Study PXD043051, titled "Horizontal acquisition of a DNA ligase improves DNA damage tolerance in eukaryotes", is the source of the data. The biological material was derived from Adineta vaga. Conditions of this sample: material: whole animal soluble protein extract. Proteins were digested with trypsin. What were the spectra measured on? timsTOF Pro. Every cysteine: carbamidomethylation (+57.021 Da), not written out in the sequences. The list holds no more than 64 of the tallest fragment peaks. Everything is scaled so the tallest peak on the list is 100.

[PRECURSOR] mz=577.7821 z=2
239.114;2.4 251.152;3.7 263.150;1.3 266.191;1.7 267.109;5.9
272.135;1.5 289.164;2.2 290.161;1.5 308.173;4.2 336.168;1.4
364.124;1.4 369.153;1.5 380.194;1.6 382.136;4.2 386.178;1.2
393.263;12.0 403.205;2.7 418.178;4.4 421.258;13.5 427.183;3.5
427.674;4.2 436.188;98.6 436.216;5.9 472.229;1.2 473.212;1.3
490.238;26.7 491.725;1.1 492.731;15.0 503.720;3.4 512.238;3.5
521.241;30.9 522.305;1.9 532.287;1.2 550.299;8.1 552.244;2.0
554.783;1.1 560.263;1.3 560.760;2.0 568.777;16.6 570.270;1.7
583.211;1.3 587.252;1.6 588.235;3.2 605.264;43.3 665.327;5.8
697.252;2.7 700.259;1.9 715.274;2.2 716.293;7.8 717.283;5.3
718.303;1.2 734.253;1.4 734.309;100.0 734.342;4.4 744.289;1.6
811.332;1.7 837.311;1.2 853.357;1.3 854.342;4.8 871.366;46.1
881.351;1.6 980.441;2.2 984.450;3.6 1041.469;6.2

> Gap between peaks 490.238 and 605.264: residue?
The interval measures 115.026 and matches aspartate (D), residue mass 115.027.

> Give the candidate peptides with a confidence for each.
{"LGIHEDSNNR": "99%"}

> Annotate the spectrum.
289.164 [y2] | 403.205 [y3] | 490.238 [y4] | 605.264 [y5] | 734.309 [y6] | 871.366 [y7] | 436.188 [y7^2] | 984.450 [y8] | 492.731 [y8^2] | 1041.469 [y9] | 521.241 [y9^2] | 421.258 [b4] | 550.299 [b5] | 665.327 [b6] | 980.441 [b9] | 272.135 [y2-NH3] | 386.178 [y3-NH3] | 472.229 [y4-H2O] | 473.212 [y4-NH3] | 587.252 [y5-H2O] | 588.235 [y5-NH3] | 716.293 [y6-H2O] | 717.283 [y6-NH3] | 853.357 [y7-H2O] | 854.342 [y7-NH3] | 427.183 [y7-H2O^2] | 427.674 [y7-NH3^2] | 512.238 [y9-H2O^2] | 266.191 [b3-H2O] | 532.287 [b5-H2O] | 734.342 [b7-H2O] | 393.263 [a4] | 522.305 [a5] | 568.777 [prec-H2O^2] | 239.114 [int HE-CO] | 251.152 [int IH] | 267.109 [int HE] | 308.173 [int GIH] | 364.124 [int HED-H2O] | 380.194 [int IHE] | 382.136 [int HED]

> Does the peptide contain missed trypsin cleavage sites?
No missed sites.

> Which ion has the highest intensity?
mz=734.309; ion=y6; description=the last 6 residues (EDSNNR), charge 1+

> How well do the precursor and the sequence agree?
A theoretical m/z of 577.7811 puts the error at +1.8 ppm.